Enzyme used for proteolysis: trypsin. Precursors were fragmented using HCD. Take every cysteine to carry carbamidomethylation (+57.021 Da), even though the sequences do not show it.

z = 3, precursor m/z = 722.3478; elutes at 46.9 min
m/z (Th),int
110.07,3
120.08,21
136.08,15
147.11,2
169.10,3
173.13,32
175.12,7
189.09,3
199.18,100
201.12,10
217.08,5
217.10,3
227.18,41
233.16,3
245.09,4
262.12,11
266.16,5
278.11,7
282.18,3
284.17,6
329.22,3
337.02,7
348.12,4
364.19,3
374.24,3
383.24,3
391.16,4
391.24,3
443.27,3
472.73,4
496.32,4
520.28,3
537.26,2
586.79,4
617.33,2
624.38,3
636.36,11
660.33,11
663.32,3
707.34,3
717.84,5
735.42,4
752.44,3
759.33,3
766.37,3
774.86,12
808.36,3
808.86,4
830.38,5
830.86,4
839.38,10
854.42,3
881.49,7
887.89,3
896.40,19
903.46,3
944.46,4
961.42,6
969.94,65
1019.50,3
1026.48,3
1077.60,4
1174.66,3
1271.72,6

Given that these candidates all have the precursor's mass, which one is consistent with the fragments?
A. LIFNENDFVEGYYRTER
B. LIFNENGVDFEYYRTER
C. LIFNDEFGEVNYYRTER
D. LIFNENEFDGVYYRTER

It is A, LIFNENDFVEGYYRTER. For the b and y ions, the match counts are 15 for A, 10 for B, 7 for C and 10 for D.

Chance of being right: 99%
Fragment assignments:
175.12 → y_1
944.46 → y_7
472.73 → y_7^2+
537.26 → y_8^2+
586.79 → y_9^2+
660.33 → y_10^2+
717.84 → y_11^2+
774.86 → y_12^2+
839.38 → y_13^2+
896.40 → y_14^2+
969.94 → y_15^2+
1026.48 → y_16^2+
227.18 → b_2
374.24 → b_3
617.33 → b_5
707.34 → y_5-17
830.38 → y_13-18^2+
887.89 → y_14-17^2+
961.42 → y_15-17^2+
199.18 → a_2
262.12 → internal-FN
120.08 → immonium F
136.08 → immonium Y